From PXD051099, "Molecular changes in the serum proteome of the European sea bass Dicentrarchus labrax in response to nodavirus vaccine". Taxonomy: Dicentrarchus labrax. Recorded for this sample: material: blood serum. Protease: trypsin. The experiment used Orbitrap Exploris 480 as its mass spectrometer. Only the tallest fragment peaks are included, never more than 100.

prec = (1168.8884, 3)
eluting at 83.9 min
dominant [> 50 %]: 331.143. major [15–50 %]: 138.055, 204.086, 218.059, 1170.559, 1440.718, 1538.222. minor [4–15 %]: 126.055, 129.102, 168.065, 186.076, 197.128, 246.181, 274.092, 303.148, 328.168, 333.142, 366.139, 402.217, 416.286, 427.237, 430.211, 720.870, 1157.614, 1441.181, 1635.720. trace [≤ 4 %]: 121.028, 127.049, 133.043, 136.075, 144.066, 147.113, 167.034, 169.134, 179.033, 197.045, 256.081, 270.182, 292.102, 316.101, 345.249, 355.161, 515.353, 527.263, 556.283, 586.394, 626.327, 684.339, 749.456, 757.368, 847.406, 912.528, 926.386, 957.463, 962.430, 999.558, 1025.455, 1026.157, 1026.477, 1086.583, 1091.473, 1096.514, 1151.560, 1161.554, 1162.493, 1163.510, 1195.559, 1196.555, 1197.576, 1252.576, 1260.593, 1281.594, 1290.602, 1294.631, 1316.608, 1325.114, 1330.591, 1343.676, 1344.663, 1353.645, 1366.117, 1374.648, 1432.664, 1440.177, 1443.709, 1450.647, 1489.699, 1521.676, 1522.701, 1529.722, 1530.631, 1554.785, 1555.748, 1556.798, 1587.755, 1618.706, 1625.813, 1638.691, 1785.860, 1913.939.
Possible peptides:
* C(cam)GLVPVMVEQYDEAKC(cam)ANPGEASSYYAVAVVK (99%)
Mods: carbamidomethylation on C1 and carbamidomethylation on C16
Elemental formula: C153H238N38O50S3
Explained intensity: 59%
Bond coverage: 26 of 31
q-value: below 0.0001
Observed mass: 3503.643 Da
Annotated peaks: 331.143: b(3); 1538.222: y(28)++; 218.059: b(2); 1440.718: y(14); 430.211: b(4); 303.148: a(3); 402.217: a(4); 416.286: y(4); 197.128: int VP; 328.168: int PVM; 1157.614: y(11); 427.237: int VPVM; 129.102: y(1)-H2O; 246.181: y(2); 720.870: y(14)++; 169.134: int VP-CO; 1086.583: y(10); 1554.785: y(15); 133.043: a(1); 147.113: y(1); 1785.860: y(17); 556.283: int PVMVE; 1096.514: b(10)-NH3; 1325.114: y(24)++; 1440.177: y(26)++; 1529.722: y(28)-NH3++; 684.339: int PVMVEQ; 749.456: y(7); 1196.555: y(22)++; 515.353: y(5); 586.394: y(6); 1374.648: y(25)++; 136.075: imm(Y); 1587.755: y(29)++; 999.558: y(9); 1625.813: y(16); 1343.676: y(13); 345.249: y(3); 757.368: b(7); 912.528: y(8); 1260.593: y(23)++; 527.263: b(5); 355.161: int PGEA; 1366.117: y(25)-NH3++; 957.463: y(18)++; 626.327: b(6); 270.182: int GLV; 1489.699: y(27)++; 1913.939: y(18); 1316.608: y(24)-NH3++